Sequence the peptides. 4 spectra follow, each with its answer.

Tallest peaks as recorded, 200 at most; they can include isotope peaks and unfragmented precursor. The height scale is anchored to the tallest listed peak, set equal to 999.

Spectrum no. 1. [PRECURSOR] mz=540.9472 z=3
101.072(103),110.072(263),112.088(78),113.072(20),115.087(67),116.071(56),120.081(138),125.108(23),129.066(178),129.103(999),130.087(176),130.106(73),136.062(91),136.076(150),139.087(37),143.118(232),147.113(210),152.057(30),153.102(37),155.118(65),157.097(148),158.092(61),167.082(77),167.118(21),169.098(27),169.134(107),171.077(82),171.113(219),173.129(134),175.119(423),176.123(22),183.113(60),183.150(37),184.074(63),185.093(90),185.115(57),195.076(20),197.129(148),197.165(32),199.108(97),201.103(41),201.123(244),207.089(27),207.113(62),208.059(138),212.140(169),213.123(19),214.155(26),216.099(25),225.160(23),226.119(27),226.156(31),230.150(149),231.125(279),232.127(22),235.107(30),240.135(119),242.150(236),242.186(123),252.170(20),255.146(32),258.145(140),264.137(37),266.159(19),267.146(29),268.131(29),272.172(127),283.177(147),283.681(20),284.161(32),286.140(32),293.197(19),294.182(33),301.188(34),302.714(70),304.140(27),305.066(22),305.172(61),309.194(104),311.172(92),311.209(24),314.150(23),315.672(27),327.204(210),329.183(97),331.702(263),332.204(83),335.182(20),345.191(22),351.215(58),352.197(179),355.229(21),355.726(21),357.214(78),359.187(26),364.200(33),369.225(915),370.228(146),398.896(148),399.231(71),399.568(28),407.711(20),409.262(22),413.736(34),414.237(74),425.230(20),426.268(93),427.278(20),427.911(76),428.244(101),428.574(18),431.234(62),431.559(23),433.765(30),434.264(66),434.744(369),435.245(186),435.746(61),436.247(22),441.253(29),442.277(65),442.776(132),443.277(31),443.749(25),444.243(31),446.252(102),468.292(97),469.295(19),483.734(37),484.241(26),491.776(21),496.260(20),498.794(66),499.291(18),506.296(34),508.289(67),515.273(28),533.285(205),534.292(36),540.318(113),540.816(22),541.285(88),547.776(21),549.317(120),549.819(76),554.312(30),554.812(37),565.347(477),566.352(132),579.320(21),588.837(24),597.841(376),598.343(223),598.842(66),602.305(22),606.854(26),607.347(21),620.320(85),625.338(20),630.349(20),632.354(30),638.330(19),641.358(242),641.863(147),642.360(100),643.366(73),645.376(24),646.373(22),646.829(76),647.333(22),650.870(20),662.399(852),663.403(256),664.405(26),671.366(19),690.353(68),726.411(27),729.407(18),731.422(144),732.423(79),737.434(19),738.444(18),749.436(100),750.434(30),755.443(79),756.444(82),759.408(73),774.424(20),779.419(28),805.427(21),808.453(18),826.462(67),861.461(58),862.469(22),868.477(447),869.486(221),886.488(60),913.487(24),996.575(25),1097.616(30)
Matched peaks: 101.072 [a2]; 110.072 [imm H]; 112.088 [imm R-NH3]; 129.066 [b2]; 143.118 [internal GL-CO]; 157.097 [internal SP-CO]; 158.092 [y1-NH3]; 167.082 [internal SP-H2O]; 169.134 [internal PV-CO]; 171.113 [internal GL]; 173.129 [internal LS-CO]; 175.119 [y1]; 176.123 [y1 isotope]; 183.113 [internal LS-H2O]; 185.093 [internal SP]; 185.115 [y3++]; 197.129 [internal PV]; 199.108 [internal PT]; 201.123 [internal LS]; 212.140 [internal TK-H2O]; 214.155 [a3]; 230.150 [internal TK]; 240.135 [internal GLS-H2O]; 242.150 [b3]; 255.146 [y2-NH3]; 258.145 [internal GLS]; 266.159 [internal KH]; 268.131 [internal SPT-H2O]; 272.172 [y2]; 283.177 [y5++]; 283.681 [y5++ isotope]; 286.140 [internal SPT]; 294.182 [internal PPV]; 301.188 [a4]; 305.066 [internal HS(ph)]; 309.194 [internal PTK-H2O]; 311.172 [b4-H2O]; 327.204 [internal PTK]; 329.183 [b4]; 331.702 [y6++]; 332.204 [y6++ isotope]; 351.215 [y3-H2O]; 352.197 [y3-NH3]; 369.225 [y3]; 370.228 [y3 isotope]; 414.237 [internal SPTK]; 431.234 [b9-H3PO4++]; 434.744 [y8-H3PO4++]; 435.245 [y8-H3PO4++ isotope]; 435.746 [y8-H3PO4++ 2nd isotope]; 436.247 [y8-H3PO4++ 3rd isotope]; 468.292 [y4]; 469.295 [y4 isotope]; 483.734 [y8++]; 498.794 [y9-H3PO4++]; 499.291 [y9-H3PO4++ isotope]; 508.289 [prec-H3PO4+++]; 547.776 [y9++]; 549.317 [y10-H3PO4++]; 549.819 [y10-H3PO4++ isotope]; 565.347 [y5]; 566.352 [y5 isotope]; 597.841 [y11-H3PO4++]; 598.343 [y11-H3PO4++ isotope]; 598.842 [y11-H3PO4++ 2nd isotope]; 641.358 [y12-H3PO4++]; 641.863 [y12-H3PO4++ isotope]; 642.360 [y12-H3PO4++ 2nd isotope]; 645.376 [y6-NH3]; 646.829 [y11++]; 647.333 [y11++ isotope]; 662.399 [y6]; 663.403 [y6 isotope]; 664.405 [y6 2nd isotope]; 726.411 [y14-H3PO4++]; 731.422 [y7-H3PO4]; 732.423 [y7-H3PO4 isotope]; 774.424 [b8-H2O]; 861.461 [b9-H3PO4]; 862.469 [b9-H3PO4 isotope]; 868.477 [y8-H3PO4]; 869.486 [y8-H3PO4 isotope]; 996.575 [y9-H3PO4]; 1097.616 [y10-H3PO4]
Putative peptide: AGLSPTKHS(ph)PPVPPR
Certainty: firm, 99%
Calculated mass: 1619.8185 Da

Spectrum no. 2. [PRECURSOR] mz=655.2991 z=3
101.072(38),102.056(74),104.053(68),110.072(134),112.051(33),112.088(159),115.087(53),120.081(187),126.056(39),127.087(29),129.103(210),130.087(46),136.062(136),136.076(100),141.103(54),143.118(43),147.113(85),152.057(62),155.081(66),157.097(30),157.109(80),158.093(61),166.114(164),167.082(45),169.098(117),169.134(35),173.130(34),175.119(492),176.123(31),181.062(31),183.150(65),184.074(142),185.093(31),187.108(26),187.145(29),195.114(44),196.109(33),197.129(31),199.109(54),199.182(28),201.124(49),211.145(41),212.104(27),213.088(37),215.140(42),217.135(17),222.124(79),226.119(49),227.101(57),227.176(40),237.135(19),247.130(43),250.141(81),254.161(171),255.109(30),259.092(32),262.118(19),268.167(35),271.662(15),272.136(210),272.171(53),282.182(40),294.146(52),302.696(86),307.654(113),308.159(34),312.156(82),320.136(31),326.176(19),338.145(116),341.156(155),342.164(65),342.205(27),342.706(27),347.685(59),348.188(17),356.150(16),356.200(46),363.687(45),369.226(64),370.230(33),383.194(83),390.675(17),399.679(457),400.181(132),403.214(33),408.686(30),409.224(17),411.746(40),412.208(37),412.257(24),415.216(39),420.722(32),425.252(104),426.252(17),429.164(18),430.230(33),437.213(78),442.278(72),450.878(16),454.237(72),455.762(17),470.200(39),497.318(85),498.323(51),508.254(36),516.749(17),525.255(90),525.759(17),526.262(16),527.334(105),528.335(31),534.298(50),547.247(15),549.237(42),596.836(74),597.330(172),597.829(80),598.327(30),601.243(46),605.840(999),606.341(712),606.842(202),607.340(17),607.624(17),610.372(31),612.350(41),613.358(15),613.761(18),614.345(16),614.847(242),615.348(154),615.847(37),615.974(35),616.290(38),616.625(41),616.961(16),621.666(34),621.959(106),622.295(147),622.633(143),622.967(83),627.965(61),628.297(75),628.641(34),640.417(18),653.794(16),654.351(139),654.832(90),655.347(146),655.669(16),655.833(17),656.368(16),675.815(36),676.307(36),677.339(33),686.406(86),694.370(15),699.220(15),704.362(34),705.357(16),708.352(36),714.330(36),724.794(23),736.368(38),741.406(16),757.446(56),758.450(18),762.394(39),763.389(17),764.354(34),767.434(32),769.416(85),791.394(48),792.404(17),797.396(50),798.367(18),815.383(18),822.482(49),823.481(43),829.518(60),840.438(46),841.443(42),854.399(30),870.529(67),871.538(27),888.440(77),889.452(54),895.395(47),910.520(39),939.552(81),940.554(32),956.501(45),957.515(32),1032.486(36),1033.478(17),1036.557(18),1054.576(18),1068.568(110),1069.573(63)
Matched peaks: 102.056 [imm E]; 112.088 [imm R-NH3]; 157.109 [b2++]; 158.093 [y1-NH3]; 175.119 [y1]; 176.123 [y1 isotope]; 250.141 [b4++]; 307.654 [b5++]; 308.159 [b5++ isotope]; 342.164 [b6-H3PO4++]; 399.679 [b7-H3PO4++]; 400.181 [b7-H3PO4++ isotope]; 527.334 [y5]; 528.335 [y5 isotope]; 549.237 [b10-H3PO4++]; 613.761 [b11-H3PO4++]; 640.417 [y6]; 724.794 [y13-NH3++]; 895.395 [b16++]; 1068.568 [y10]; 1069.573 [y10 isotope]
Putative peptide: RRADDS(ph)DPSDELPLAAR
Certainty: good, 95%
Calculated mass: 1962.8796 Da

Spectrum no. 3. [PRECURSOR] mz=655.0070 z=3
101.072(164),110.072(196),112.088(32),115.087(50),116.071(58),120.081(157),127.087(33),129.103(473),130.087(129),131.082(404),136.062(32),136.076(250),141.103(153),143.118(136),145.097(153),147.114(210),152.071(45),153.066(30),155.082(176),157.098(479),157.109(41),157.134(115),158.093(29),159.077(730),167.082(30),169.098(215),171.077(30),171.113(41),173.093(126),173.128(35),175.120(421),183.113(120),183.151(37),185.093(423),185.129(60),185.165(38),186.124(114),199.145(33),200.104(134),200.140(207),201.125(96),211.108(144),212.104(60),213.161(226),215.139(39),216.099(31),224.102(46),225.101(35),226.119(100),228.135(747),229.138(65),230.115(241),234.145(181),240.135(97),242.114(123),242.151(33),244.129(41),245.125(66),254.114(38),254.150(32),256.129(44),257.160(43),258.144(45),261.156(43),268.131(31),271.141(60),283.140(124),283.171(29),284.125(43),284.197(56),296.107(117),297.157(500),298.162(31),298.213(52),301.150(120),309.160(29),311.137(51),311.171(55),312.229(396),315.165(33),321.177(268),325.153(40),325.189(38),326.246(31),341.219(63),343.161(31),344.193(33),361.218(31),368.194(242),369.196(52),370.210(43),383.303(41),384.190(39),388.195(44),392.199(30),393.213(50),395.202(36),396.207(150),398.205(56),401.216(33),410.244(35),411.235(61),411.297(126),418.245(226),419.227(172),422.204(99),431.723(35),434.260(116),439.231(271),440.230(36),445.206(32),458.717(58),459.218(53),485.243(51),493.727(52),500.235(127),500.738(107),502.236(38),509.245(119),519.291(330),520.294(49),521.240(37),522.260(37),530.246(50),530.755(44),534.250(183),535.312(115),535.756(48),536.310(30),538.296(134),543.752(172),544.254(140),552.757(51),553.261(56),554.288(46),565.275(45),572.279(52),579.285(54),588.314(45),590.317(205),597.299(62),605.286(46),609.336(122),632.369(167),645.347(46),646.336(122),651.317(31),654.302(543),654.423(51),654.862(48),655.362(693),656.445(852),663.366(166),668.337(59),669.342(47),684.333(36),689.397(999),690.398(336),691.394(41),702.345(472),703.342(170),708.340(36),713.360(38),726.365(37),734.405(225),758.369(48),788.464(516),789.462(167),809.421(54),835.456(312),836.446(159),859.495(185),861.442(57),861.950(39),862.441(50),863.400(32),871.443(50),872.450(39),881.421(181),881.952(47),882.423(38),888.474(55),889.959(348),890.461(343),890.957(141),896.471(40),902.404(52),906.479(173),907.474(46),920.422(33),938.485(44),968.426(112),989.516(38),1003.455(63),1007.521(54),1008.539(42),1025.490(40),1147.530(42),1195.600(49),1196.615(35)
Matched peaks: 112.088 [imm R-NH3]; 136.076 [imm Y]; 157.098 [a2]; 157.109 [y1-H2O]; 158.093 [y1-NH3]; 167.082 [b2-H2O]; 175.120 [y1]; 185.093 [b2]; 224.102 [b3-H2O]; 226.119 [internal GVS-H2O]; 228.135 [internal AVG]; 229.138 [internal AVG isotope]; 240.135 [internal TGV-H2O]; 242.114 [b3]; 244.129 [internal GVS]; 245.125 [y2-NH3]; 258.144 [internal TGV]; 311.137 [b4-H2O]; 341.219 [internal AVGL]; 344.193 [y3-NH3]; 361.218 [y3]; 388.195 [internal GSSR]; 401.216 [y4-NH3]; 418.245 [y4]; 445.206 [b9++]; 493.727 [b10-NH3++]; 502.236 [b10++]; 519.291 [y5]; 520.294 [y5 isotope]; 543.752 [b11-H2O++]; 544.254 [b11-H2O++ isotope]; 552.757 [b11++]; 553.261 [b11++ isotope]; 572.279 [b6]; 632.369 [y6]; 651.317 [b7-H2O]; 689.397 [y7]; 690.398 [y7 isotope]; 708.340 [b8-H2O]; 726.365 [b8]; 788.464 [y8]; 789.462 [y8 isotope]; 809.421 [y16-NH3++]; 859.495 [y9]; 861.442 [y17++]; 861.950 [y17++ isotope]; 889.959 [y18++]; 890.461 [y18++ isotope]; 890.957 [y18++ 2nd isotope]; 938.485 [y19++]; 1003.455 [b10]
Putative peptide: SPGSSRPGYNTAVGLTGVSR
Certainty: firm, 99%
Calculated mass: 1961.9919 Da
Probably mixed in: SAAPAQAAVSTTATAQTLSSK/3 at m/z 654.68, with 147.114 [y1]; 159.077 [b2]; 230.115 [b3]; 234.145 [y2]; 321.177 [y3]; 398.205 [b5]; 434.260 [y4]; 535.312 [y5]; 597.299 [b7]; 663.366 [y6]; 668.337 [b8]; 734.405 [y7]; 835.456 [y8]

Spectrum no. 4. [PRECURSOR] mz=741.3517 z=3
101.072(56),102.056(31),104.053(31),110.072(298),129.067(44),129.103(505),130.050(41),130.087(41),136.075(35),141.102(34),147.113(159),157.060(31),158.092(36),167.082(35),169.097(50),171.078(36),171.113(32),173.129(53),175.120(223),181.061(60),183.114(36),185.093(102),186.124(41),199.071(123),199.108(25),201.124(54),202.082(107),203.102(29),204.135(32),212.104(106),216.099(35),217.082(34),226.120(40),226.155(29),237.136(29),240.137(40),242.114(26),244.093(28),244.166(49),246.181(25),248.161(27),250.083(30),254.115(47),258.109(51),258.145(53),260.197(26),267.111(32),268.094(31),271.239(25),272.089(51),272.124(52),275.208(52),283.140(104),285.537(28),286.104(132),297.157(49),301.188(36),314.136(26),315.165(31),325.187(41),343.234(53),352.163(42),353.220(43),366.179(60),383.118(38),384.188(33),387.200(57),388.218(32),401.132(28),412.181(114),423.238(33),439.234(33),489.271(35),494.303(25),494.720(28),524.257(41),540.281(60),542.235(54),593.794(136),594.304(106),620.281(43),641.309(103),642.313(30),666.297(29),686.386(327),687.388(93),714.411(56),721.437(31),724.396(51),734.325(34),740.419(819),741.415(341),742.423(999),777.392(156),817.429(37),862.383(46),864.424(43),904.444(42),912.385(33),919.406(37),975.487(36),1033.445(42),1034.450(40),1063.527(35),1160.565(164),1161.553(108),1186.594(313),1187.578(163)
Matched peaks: 101.072 [imm Q]; 102.056 [a1]; 104.053 [imm M]; 129.103 [y1-H2O]; 130.050 [b1]; 130.087 [y1-NH3]; 147.113 [y1]; 199.071 [b2-H2O]; 217.082 [b2]; 275.208 [y2]; 283.140 [internal PNA]; 286.104 [b3-H2O]; 297.157 [internal PAQ]; 315.165 [internal SNI]; 325.187 [internal NIP]; 401.132 [b4-H2O]; 412.181 [internal PAQD]; 439.234 [internal NIPN]; 540.281 [internal PAQDK]; 593.794 [y11++]; 686.386 [y6]; 687.388 [y6 isotope]; 817.429 [y7]; 904.444 [y8]; 975.487 [y9]; 1186.594 [y11]
Putative peptide: (ac)-SSSDTTTSNIPNASMPAQDKK
Certainty: good, 90%
Calculated mass: 2221.0169 Da

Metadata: The material is from Neurospora crassa. Proteins were cut into peptides with trypsin. Instrument for these spectra: Q Exactive.